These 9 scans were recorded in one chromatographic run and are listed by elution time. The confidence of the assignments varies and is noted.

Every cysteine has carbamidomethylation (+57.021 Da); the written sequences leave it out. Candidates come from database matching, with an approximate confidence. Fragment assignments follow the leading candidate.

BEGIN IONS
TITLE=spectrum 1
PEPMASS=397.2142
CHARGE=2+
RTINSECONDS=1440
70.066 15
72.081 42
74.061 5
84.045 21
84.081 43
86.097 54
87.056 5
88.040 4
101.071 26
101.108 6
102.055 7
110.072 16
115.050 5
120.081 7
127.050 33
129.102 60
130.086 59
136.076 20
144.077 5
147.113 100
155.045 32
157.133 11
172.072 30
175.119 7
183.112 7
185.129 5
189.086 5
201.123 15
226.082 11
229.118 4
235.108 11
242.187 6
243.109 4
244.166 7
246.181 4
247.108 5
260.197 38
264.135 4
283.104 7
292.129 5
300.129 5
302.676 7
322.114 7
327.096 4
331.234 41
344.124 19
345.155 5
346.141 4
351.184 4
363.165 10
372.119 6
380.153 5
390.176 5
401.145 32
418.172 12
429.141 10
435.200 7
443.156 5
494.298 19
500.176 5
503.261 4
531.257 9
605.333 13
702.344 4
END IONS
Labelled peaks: y1 at 147.113; y2 at 260.197; y3 at 331.234; y4 at 494.298; b2 at 172.072; b3 at 300.129; y1-H2O at 129.102; y1-NH3 at 130.086; y2-H2O at 242.187; y5-NH3 at 605.333; b2-NH3 at 155.045; b3-NH3 at 283.104; a2 at 144.077; internal AL-CO at 157.133; internal AL at 185.129; internal YA at 235.108; internal NQ at 243.109; internal QY-CO at 264.135; internal QY at 292.129; internal QYA at 363.165; Imm-Q-NH3 at 84.045; Imm-K-NH3 at 84.081; Imm-L/I at 86.097; Imm-N at 87.056; Imm-Q at 101.071; Imm-K at 101.108; Imm-Y at 136.076
Candidate: GNQYALK 85%
Elemental formula: C35H56N10O11 | Explained intensity: 65% | Source protein: Dolichyl-diphosphooligosaccharide--protein glycosyltransferase subunit 1 (ribo-1, Q9GZH4) | Location: 329-335

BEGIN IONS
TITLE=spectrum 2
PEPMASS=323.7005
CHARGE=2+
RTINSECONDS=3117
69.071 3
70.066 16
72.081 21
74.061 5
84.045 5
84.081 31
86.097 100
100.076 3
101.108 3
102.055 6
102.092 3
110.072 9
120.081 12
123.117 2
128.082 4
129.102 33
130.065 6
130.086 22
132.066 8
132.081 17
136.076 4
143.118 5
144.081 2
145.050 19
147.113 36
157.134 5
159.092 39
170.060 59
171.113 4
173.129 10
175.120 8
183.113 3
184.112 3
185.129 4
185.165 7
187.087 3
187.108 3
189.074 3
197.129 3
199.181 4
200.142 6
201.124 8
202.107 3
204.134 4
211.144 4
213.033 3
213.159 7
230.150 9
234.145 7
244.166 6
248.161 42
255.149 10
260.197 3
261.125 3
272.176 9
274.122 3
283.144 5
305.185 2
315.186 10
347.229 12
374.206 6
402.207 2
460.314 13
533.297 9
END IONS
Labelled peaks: no ion series assigned
Candidate: unidentified

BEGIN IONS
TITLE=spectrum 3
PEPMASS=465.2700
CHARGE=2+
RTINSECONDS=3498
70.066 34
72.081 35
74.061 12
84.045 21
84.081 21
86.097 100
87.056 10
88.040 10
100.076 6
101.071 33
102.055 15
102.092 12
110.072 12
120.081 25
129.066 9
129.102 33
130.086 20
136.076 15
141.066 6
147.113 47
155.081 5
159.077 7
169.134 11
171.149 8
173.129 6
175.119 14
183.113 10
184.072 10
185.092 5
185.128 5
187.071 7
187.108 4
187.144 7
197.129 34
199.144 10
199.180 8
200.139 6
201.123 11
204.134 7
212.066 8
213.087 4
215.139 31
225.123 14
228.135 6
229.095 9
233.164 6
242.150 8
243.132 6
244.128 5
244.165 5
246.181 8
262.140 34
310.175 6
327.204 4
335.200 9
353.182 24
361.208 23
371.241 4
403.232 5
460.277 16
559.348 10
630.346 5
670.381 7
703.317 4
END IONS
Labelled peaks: y1 at 147.113; y2 at 262.140; y3 at 361.208; y4 at 460.277; y5 at 559.348; b2 at 243.132; y1-H2O at 129.102; y1-NH3 at 130.086; y2-H2O at 244.128; y6-NH3 at 670.381; y6-H2O++ at 335.200; b2-H2O at 225.123; b3-H2O at 353.182; a1 at 102.055; a2 at 215.139; internal VV-CO at 171.149; internal VV at 199.144; internal QV-CO at 200.139; internal QV at 228.135; internal LQ at 242.150; internal QVV at 327.204; Imm-V at 72.081; Imm-E-H2O at 84.045; Imm-K-NH3 at 84.081; Imm-L/I at 86.097; Imm-D at 88.040; Imm-Q at 101.071
Candidate: ELQVVVDK 95%
Elemental formula: C41H72N10O14 | Explained intensity: 61% | Source protein: Probable U3 small nucleolar RNA-associated protein 11 (C16C10.2, Q09462) | Location: 216-223

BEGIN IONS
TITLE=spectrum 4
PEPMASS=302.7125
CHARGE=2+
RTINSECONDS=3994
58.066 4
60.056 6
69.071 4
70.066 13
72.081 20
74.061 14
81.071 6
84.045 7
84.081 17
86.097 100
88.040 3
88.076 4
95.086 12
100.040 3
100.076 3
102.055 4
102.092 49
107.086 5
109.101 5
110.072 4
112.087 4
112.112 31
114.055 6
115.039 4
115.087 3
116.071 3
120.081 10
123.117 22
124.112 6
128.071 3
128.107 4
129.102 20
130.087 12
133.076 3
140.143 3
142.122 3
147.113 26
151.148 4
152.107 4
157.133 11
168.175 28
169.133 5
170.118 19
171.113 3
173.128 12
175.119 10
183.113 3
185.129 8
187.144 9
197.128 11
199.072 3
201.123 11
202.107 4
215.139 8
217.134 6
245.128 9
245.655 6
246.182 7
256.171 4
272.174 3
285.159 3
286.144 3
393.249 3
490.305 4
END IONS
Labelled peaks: no ion series assigned
Candidate: unidentified

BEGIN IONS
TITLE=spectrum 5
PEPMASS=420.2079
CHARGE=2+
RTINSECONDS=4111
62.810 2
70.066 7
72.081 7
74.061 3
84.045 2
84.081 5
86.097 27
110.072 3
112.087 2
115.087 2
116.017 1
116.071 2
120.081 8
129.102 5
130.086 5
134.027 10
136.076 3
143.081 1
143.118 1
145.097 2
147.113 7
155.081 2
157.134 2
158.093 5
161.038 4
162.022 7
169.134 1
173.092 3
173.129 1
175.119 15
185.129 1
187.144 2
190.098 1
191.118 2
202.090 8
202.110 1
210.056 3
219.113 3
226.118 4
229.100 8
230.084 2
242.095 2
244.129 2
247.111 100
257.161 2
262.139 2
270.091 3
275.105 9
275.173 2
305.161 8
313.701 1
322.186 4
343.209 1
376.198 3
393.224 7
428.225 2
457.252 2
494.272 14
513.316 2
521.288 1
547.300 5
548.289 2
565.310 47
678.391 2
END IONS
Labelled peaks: no ion series assigned
Candidate: no confident match

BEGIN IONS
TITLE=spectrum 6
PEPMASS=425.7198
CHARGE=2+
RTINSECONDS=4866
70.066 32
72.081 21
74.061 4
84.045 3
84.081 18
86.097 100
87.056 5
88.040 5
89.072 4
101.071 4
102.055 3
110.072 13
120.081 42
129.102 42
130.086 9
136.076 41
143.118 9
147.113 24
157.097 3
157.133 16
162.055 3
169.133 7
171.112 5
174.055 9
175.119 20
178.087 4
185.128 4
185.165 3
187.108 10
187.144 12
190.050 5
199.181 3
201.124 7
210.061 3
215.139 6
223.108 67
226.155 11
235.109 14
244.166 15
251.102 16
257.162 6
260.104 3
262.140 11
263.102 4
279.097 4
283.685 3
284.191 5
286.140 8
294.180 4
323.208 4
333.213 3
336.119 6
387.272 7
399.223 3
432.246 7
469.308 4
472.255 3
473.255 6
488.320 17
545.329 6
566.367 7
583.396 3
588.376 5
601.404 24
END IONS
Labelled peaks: no ion series assigned
Candidate: unassigned

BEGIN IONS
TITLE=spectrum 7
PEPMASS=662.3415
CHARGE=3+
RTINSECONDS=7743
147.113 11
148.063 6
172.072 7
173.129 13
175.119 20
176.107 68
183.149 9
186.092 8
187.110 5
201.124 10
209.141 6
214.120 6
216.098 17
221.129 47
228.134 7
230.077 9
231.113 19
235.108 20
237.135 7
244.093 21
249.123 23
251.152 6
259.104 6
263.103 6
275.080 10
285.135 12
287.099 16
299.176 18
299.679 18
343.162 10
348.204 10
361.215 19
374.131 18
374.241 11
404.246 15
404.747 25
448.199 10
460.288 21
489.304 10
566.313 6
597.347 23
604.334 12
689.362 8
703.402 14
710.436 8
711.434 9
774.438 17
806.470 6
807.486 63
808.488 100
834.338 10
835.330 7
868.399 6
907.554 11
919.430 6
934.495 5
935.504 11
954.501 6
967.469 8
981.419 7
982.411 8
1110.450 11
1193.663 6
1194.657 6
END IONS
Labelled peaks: no ion series assigned
Candidate: unidentified

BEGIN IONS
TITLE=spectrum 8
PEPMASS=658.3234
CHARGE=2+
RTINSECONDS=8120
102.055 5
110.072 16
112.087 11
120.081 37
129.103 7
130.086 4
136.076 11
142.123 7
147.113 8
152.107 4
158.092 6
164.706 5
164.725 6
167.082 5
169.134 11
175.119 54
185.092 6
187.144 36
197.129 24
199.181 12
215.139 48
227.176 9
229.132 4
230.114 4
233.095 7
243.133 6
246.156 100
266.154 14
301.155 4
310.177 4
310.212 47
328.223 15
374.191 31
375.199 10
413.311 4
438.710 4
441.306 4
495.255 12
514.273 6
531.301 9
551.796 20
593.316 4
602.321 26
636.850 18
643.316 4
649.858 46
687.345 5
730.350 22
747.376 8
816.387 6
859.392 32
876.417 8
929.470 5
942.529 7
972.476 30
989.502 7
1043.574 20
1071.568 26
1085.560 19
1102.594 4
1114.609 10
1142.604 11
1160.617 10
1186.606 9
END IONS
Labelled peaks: y1 at 147.113; y10 at 1186.606; y1-H2O at 129.103; y1-NH3 at 130.086; a1 at 102.055; a2 at 233.095; Imm-F at 120.081
Candidate: EMFSNVFNSIK 30% / TLIPCYEEYK 5%
More than one peptide fits the precursor and some of the fragments.

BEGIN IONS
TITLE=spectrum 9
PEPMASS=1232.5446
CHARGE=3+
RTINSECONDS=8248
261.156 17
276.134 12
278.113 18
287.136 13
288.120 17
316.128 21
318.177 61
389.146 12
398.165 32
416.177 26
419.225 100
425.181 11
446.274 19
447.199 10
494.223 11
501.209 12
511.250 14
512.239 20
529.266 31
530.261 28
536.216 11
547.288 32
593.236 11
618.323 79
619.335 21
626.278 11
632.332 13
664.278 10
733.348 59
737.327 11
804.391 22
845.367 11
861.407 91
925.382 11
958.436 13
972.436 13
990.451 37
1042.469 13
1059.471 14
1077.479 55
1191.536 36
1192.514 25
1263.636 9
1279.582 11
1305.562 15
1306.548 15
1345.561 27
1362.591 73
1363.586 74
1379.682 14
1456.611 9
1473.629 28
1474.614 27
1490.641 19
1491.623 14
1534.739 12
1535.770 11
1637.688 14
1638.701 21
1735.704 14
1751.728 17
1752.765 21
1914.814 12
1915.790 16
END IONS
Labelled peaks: no ion series assigned
Candidate: no confident match

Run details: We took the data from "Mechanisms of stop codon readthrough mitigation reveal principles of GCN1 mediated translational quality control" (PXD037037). The study's record names Caenorhabditis elegans and Homo sapiens. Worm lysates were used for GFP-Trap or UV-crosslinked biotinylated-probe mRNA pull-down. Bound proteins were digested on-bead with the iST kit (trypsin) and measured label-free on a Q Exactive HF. Proteolysis was carried out with trypsin. Instrument: Q Exactive HF, HCD.